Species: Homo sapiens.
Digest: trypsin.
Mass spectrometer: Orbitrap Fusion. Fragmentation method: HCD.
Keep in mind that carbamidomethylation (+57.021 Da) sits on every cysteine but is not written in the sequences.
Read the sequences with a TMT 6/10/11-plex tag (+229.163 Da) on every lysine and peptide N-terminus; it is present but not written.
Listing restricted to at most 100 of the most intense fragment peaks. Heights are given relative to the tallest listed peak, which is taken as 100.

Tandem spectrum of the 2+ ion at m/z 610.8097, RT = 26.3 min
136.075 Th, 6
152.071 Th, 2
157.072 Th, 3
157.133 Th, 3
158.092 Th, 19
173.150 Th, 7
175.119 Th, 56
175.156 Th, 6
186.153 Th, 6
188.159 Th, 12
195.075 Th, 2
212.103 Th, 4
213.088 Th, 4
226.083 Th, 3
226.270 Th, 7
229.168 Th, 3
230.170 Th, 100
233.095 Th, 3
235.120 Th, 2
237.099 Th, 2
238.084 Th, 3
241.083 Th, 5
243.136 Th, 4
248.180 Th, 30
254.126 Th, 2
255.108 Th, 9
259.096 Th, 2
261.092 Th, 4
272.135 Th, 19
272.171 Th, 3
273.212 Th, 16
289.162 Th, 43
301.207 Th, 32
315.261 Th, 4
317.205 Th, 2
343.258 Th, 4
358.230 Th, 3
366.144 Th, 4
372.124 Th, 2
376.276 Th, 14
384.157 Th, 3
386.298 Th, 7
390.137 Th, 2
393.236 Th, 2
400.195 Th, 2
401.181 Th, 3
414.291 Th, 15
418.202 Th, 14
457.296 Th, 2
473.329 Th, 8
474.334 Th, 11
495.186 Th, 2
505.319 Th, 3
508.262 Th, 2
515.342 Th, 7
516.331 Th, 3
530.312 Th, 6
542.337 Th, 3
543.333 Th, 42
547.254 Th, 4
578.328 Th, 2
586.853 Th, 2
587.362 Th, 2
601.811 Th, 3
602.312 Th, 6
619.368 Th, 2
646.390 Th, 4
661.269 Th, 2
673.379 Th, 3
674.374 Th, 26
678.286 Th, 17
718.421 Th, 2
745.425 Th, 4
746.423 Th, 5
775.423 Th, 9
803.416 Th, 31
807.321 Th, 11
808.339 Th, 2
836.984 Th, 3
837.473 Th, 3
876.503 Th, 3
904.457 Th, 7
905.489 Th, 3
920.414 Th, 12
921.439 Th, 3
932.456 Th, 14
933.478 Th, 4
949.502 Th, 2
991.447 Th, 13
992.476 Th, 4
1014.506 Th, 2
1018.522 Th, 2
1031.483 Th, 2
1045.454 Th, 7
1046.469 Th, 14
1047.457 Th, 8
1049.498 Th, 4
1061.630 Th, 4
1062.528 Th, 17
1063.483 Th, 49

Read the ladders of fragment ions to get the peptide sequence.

The neutral mass calculated from the precursor m/z 610.8097 and charge 2+ is 1219.605 Da.

y ladder as read from the C-terminus, with water plus a proton (19.018) as the base:
y1 175.119: +156.101 = R
y2 289.162: +114.043 = N
y3 418.202: +129.040 = E
y5 678.286: +260.084 = maybe E + M; order not shown
y6 807.321: +129.035 = E
y7 920.414: +113.093 = L/I
Whole peptide (MH+) minus the last y ion: 300.20 = A with the terminal +229.16

b series (read from the N-terminus; start 1.007, a proton):
b1 301.207: +300.200 = A with the terminal +229.16
b2 414.291: +113.084 = L/I
b3 543.333: +129.042 = E
b4 674.374: +131.041 = M
b5 803.416: +129.042 = E
b6 932.456: +129.040 = E
Step from the last b ion to MH+ less water: 270.15 = maybe N + R; order not shown

matched_peptide = AIEMEENR; calculated_mass = 1219.607 Da. Caveat: nothing in these steps tells L from I.

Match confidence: confident, 99%
Explained peaks:
m/z 175.119: y1
m/z 289.162: y2
m/z 418.202: y3
m/z 678.286: y5
m/z 807.321: y6
m/z 920.414: y7
m/z 301.207: b1
m/z 414.291: b2
m/z 543.333: b3
m/z 674.374: b4
m/z 803.416: b5
m/z 932.456: b6
m/z 158.092: y1-NH3
m/z 272.135: y2-NH3
m/z 400.195: y3-H2O
m/z 401.181: y3-NH3
m/z 273.212: a1
m/z 386.298: a2
m/z 515.342: a3
m/z 775.423: a5
m/z 601.811: prec-H2O++
m/z 233.095: internal EM-CO
m/z 243.136: internal IE
m/z 261.092: internal EM
m/z 230.170: whole tag